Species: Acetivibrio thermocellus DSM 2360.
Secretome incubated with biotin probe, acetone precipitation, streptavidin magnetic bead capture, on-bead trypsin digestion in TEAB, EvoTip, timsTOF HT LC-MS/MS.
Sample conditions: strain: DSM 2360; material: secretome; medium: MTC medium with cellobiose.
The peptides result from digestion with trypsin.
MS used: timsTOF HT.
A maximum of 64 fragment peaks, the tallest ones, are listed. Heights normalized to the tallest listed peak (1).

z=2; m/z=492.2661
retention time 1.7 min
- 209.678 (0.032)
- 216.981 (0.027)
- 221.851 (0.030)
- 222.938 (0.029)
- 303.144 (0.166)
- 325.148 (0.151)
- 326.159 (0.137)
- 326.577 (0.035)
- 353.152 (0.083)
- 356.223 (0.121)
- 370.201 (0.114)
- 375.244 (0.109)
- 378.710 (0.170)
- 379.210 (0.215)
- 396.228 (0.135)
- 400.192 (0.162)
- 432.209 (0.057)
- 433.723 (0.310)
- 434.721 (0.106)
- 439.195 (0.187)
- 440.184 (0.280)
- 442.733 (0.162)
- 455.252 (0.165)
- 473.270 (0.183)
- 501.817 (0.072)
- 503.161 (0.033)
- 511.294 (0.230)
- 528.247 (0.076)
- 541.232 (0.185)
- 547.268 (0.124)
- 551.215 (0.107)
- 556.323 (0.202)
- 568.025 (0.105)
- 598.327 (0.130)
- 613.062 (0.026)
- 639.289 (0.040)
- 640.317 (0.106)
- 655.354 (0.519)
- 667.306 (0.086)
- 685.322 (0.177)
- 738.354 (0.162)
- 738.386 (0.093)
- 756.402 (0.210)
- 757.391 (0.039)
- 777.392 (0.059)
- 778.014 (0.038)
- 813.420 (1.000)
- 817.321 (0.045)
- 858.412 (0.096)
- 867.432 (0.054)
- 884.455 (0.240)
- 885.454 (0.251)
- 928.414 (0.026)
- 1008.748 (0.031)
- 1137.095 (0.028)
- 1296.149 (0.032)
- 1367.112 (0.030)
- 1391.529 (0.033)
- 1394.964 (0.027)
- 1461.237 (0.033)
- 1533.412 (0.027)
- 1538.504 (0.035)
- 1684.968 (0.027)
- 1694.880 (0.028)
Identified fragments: 511.294 = y4, 598.327 = y5 +S, 655.354 = y6 +G, 756.402 = y7 +T, 378.710 = y7++, 813.420 = y8 +G, 884.455 = y9 +A, 442.733 = y9++, 738.354 = b8, 738.386 = y7-H2O, 867.432 = y9-NH3, 433.723 = y9-H2O++, 885.454 = y9 isotope
ID: VAGTGSHQVK
Confidence: very high
Chemical formula: C41H70N14O14 | Calculated monoisotopic mass: 982.5196 Da | Cleavages seen: 7 of 9 | Protein: Beta-xylanase (Cthe_2590, A3DIL1) | Location: 101-110 | Observed mass: 982.518 Da | Order not fixed by the main ion series: H7-Q8, V9-K10